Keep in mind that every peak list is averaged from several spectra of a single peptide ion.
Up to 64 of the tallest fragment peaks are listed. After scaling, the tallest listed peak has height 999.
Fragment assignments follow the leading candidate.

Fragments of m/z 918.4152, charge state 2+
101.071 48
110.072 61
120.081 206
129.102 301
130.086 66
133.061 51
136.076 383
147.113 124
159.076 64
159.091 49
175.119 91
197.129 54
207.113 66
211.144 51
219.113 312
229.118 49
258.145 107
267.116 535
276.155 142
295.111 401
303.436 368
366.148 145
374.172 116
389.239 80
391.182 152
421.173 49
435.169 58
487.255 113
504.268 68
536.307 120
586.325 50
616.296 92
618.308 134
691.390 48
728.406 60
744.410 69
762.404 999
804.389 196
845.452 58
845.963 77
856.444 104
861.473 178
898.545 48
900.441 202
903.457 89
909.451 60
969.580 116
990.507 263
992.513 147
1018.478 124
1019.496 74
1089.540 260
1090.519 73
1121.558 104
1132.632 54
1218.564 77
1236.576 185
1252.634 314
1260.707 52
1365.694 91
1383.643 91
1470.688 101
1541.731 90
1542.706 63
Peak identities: [(147.113, "y1"), (276.155, "y2"), (389.239, "y3"), (536.307, "y4"), (762.404, "y6"), (861.473, "y7"), (992.513, "y8"), (1121.558, "y9"), (1236.576, "y10"), (1383.643, "y11"), (1470.688, "y12"), (1541.731, "y13"), (295.111, "b2"), (366.148, "b3"), (129.102, "y1-H2O"), (130.086, "y1-NH3"), (258.145, "y2-H2O"), (1218.564, "y10-H2O"), (435.169, "b4-H2O"), (267.116, "a2"), (159.076, "internal AS"), (197.129, "internal VP"), (374.172, "internal PEF"), (421.173, "internal ASFD"), (487.255, "internal PEFI"), (616.296, "internal PEFIE"), (120.081, "immonium F"), (136.076, "immonium Y")]
Possible identities:
* YMASFDEMVPEFIEK	very high, 99%
Calculated mass: 1834.8158 Da
Matched intensity: 56%
From protein: Putative uncharacterized protein ExoD (exoD, P75717)
Order not fixed by the main ion series: Y1-M2, P10-E11

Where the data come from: Sample origin: Escherichia coli. Frag. method: HCD.